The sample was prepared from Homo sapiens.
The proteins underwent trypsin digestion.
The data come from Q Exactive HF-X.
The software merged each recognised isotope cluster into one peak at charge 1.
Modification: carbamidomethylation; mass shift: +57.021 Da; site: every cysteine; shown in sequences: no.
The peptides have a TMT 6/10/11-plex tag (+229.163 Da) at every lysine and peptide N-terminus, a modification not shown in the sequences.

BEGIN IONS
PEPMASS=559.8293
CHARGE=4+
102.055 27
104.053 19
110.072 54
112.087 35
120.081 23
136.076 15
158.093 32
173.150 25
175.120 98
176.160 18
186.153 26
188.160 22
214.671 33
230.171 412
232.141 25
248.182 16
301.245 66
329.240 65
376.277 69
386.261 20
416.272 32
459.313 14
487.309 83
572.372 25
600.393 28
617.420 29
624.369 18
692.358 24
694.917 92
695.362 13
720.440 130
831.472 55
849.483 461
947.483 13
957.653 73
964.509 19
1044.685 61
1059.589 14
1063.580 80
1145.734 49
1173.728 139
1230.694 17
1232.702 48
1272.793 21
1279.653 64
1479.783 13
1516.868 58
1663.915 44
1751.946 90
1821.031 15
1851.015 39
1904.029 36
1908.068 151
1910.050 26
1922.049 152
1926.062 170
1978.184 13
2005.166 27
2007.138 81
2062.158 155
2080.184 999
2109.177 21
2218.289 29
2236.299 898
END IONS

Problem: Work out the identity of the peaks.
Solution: 175.120 [y1 +R], 232.141 [y2 +G], 720.440 [y4 +MK], 849.483 [y5 +E], 964.509 [y6 +D], 1063.580 [y7 +V], 1279.653 [y9 +SE], 1821.031 [y12 +ALK], 1908.068 [y13 +S], 329.240 [b1 +V], 416.272 [b2 +S], 487.309 [b3 +A], 600.393 [b4 +L], 957.653 [b5 +K], 1044.685 [b6 +S], 1173.728 [b7 +E], 1272.793 [b8 +V], 1516.868 [b10 +DE], 2005.166 [b12 +MK], 158.093 [y1-NH3], 572.372 [y3-NH3], 831.472 [y5-H2O], 947.483 [y6-NH3], 301.245 [a1], 459.313 [a3], 1145.734 [a7], 2236.299 [precursor], 102.055 [immonium E], 104.053 [immonium M], 112.087 [immonium R-NH3], 230.171 [intact tag]

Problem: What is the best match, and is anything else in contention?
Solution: VSALKSEVDEMKGR 0.99